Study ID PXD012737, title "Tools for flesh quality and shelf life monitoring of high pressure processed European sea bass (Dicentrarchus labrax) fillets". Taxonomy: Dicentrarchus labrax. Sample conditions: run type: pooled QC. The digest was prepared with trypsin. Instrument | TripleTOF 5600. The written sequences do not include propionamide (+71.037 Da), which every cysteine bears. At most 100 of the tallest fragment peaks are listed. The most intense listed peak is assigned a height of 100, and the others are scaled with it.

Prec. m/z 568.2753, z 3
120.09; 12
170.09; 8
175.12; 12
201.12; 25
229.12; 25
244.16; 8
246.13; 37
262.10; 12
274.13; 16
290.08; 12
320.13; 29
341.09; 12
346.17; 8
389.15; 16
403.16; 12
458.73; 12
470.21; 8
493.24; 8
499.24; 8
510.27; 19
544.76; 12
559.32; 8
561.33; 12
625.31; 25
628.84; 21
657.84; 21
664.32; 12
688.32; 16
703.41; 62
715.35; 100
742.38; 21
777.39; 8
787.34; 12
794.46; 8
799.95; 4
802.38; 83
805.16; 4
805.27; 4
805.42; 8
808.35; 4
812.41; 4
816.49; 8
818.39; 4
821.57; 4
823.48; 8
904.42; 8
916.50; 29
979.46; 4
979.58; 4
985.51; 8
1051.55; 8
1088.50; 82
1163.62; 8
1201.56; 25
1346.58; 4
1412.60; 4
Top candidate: VCDLLGDYKDFSTR, firm
Elemental formula: C74H115N19O25S | Theoretical neutral mass: 1701.8032 Da | Neutral mass: 1701.804 Da
Annotation: y(1) = 175.12 | internal DL = 229.12 | a(2) = 246.13 | internal CD = 290.08 | y(3)-NH3 = 346.17 | b(3) = 389.15 | internal CDL = 403.16 | y(7)++ = 458.73 | y(4)-NH3 = 493.24 | y(4) = 510.27 | y(9)++ = 544.76 | y(11)++ = 657.84 | y(12)++ = 715.35 | y(13)++ = 802.38 | y(9) = 1088.50